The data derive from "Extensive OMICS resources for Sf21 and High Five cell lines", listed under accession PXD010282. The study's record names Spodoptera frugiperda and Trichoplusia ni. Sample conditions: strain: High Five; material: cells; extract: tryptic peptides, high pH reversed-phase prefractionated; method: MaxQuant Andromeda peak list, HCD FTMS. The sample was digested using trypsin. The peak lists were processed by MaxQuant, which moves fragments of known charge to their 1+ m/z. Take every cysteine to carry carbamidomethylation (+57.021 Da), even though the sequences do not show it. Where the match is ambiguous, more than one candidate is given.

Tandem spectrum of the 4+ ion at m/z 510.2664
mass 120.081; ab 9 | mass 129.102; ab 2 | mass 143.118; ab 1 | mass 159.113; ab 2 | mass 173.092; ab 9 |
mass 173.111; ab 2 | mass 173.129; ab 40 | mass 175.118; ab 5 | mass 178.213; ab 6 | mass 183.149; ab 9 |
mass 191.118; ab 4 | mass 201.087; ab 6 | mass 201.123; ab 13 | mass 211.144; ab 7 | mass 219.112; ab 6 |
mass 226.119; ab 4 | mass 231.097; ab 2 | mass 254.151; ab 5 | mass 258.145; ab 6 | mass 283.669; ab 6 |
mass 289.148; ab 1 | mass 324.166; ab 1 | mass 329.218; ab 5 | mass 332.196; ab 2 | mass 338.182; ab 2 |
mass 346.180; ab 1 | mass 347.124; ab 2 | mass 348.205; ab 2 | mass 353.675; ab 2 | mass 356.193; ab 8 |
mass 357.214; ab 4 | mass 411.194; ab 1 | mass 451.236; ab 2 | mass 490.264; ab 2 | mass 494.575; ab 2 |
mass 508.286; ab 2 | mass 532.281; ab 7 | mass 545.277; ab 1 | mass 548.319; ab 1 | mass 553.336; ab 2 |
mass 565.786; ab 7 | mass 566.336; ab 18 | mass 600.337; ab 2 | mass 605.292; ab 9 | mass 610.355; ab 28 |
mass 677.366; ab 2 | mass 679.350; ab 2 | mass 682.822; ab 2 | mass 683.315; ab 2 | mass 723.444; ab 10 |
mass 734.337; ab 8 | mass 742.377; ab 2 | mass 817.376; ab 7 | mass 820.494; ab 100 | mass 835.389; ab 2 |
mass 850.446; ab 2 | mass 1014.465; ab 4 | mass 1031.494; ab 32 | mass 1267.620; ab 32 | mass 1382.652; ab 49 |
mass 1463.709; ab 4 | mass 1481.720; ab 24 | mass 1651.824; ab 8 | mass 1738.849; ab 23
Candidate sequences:
#1 TVVSGLVN[Deamidated]HVPIDEMRDR: 98%
Mods: deamidation on N8 | Chemical formula: C86H144N26O29S | Matched intensity: 48% | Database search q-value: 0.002 | Precursor neutral mass: 2037.036 Da | Stretches of unproven order: T1-V2, G5-L6, P11-D13, M15-D17
Peak assignments: 173.13 = a2; 175.12 = y1; 183.15 = PI-CO internal; 201.12 = b2; 211.14 = PI internal; 258.15 = SGL internal; 289.15 = y4^2; 353.68 = y5^2; 357.21 = VSGL internal; 494.58 = y12^3; 565.79 = y9^2; 600.34 = b12-H2O^2; 682.82 = y11-H2O^2; 683.32 = y11-NH3^2; 1014.47 = y8-NH3; 1031.49 = y8; 1267.62 = y10; 1382.65 = y11; 1463.71 = y12-H2O; 1481.72 = y12; 1651.82 = y14; 1738.85 = y15